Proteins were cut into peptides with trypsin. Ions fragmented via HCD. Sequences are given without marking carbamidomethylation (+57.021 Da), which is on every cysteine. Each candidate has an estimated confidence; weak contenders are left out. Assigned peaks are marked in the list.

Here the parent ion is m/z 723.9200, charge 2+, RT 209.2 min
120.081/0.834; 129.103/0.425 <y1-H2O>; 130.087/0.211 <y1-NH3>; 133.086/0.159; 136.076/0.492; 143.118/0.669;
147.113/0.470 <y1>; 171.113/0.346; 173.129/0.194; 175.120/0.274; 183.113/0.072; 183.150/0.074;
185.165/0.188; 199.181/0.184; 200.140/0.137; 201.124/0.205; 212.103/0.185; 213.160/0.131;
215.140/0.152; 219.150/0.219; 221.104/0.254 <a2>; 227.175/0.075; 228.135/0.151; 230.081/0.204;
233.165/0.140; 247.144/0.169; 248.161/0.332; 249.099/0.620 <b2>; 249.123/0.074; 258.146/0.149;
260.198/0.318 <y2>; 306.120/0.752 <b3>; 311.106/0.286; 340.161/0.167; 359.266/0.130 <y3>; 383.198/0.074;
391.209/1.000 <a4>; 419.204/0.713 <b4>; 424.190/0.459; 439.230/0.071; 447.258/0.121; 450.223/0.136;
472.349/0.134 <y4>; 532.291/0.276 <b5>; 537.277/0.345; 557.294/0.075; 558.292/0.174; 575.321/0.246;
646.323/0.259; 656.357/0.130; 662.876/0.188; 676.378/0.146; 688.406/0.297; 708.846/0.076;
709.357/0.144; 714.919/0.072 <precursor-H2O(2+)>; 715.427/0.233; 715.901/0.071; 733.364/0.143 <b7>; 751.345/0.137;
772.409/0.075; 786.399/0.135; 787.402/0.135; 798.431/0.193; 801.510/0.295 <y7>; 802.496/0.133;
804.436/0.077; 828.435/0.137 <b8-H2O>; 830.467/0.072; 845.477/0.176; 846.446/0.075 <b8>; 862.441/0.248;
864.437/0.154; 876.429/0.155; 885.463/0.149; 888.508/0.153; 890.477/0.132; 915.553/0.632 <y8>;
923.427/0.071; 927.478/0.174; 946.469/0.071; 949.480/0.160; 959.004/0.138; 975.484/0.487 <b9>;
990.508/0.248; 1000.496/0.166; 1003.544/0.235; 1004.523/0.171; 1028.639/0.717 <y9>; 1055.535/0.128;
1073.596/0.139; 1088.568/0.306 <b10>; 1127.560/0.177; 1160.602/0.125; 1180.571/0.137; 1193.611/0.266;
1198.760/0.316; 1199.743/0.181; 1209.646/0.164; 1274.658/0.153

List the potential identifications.
[-17.0265]-QHGILNSLEIVLK
ID confidence: near certain
Lower-ranked matches: none in contention

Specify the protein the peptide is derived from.
Small subunit processome component 20 homolog (UTP20, O75691), residues 1094 to 1106.